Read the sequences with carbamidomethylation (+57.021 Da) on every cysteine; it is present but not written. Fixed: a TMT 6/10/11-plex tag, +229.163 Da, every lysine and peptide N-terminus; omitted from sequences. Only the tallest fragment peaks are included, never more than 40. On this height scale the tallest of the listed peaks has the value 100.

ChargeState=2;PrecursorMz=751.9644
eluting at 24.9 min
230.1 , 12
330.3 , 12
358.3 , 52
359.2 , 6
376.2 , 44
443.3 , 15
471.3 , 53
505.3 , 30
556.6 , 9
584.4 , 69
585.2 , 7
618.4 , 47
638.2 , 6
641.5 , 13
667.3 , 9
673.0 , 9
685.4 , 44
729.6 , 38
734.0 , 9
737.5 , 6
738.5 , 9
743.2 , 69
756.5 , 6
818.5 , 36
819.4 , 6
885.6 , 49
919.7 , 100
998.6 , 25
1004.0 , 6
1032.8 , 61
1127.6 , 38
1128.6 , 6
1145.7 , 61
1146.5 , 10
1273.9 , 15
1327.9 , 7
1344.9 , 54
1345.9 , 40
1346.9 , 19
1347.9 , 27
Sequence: QLLTAEIEK
Match confidence: 99%
Molecular formula: C62[13C]8H121N13[15N]2O20
Monoisotopic mass: 1501.9121 Da
Explained intensity: 74%
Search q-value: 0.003
Protein match: KH domain-containing, RNA-binding, signal transduction-associated protein 1 (KHDRBS1, Q07666)
Location: 123-131
Protein's organism: Homo sapiens
Precursor neutral mass: 1501.914 Da
Specificity: one end was not made by the enzyme
Residues the ladder does not order: none
Annotation:
230.1 , 12 (n/a)
330.3 , 12 (a1)
358.3 , 52 (b1)
359.2 , 6 (n/a)
376.2 , 44 (y1)
443.3 , 15 (a2)
471.3 , 53 (b2)
505.3 , 30 (y2)
556.6 , 9 (n/a)
584.4 , 69 (b3)
585.2 , 7 (b3 iso1)
618.4 , 47 (y3)
638.2 , 6 (n/a)
641.5 , 13 (n/a)
667.3 , 9 (n/a)
673.0 , 9 (n/a)
685.4 , 44 (b4)
729.6 , 38 (n/a)
734.0 , 9 (n/a)
737.5 , 6 (n/a)
738.5 , 9 (b5-H2O)
743.2 , 69 (precursor-H2O^2)
756.5 , 6 (b5)
818.5 , 36 (y5)
819.4 , 6 (y5 iso1)
885.6 , 49 (b6)
919.7 , 100 (y6)
998.6 , 25 (b7)
1004.0 , 6 (n/a)
1032.8 , 61 (y7)
1127.6 , 38 (b8)
1128.6 , 6 (n/a)
1145.7 , 61 (y8)
1146.5 , 10 (y8 iso1)
1273.9 , 15 (n/a)
1327.9 , 7 (n/a)
1344.9 , 54 (n/a)
1345.9 , 40 (n/a)
1346.9 , 19 (n/a)
1347.9 , 27 (n/a)

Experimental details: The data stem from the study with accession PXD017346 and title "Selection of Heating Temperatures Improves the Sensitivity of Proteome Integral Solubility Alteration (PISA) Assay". The sample under study is from Homo sapiens. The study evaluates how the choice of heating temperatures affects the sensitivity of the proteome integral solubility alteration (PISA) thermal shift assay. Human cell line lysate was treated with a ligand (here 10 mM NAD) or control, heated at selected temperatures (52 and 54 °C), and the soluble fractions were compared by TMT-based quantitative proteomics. Conditions of this sample: material: cell line lysate. Protease used: trypsin. Data were collected with CID fragmentation on Orbitrap Fusion. Expect fragment mass errors of up to 0.5 m/z.